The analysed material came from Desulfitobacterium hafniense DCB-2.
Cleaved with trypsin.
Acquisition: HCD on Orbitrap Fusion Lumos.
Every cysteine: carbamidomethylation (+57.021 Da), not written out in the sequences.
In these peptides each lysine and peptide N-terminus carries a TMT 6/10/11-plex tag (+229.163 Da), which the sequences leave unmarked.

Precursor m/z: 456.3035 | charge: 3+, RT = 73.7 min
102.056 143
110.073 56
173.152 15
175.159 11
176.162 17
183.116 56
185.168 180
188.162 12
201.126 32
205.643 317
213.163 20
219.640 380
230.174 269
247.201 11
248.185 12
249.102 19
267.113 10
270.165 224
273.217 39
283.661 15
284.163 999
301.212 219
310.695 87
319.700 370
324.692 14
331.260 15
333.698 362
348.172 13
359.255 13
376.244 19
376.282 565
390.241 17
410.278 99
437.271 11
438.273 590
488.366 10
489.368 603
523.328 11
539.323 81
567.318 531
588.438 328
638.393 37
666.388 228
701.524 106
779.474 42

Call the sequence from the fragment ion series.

The precursor's neutral mass is 1365.889 Da, given m/z 456.3035 and charge 3+.

Start at 19.018 (water plus a proton) and follow the y series from the C-terminus:
y1 376.282: +357.264 = K(+229.16)
y2 489.368: +113.086 = L/I
y3 588.438: +99.070 = V
y4 701.524: +113.086 = L/I
Interval from the last y ion to the full peptide (MH+): 665.37 = unidentified residues

b-ion series, N-terminus onward, starting at 1.007 (a proton):
b1 301.212: +300.205 = A with the terminal +229.16
b2 438.273: +137.061 = H
b3 567.318: +129.045 = E
b4 666.388: +99.070 = V
b5 779.474: +113.086 = L/I
Taking water and the last b ion from MH+ leaves 569.41 = unidentified residues

Peptide: AHEVIVLK | calculated mass: 1365.875 Da. Note that the steps do not separate L from I.

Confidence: 99%
Labelled peaks: 376.28 -> y(1)+, 489.37 -> y(2)+, 588.44 -> y(3)+, 701.52 -> y(4)+, 301.21 -> b(1)+, 438.27 -> b(2)+, 219.64 -> b(2)++, 567.32 -> b(3)+, 284.16 -> b(3)++, 666.39 -> b(4)+, 333.70 -> b(4)++, 779.47 -> b(5)+, 390.24 -> b(5)++, 359.26 -> y(1)-NH3+, 324.69 -> b(4)-H2O++, 273.22 -> a(1)+, 410.28 -> a(2)+, 539.32 -> a(3)+, 638.39 -> a(4)+, 185.17 -> int VI-CO, 213.16 -> int VI, 249.10 -> int HE-H2O, 267.11 -> int HE, 102.06 -> Imm-E, 110.07 -> Imm-H, 230.17 -> cleaved tag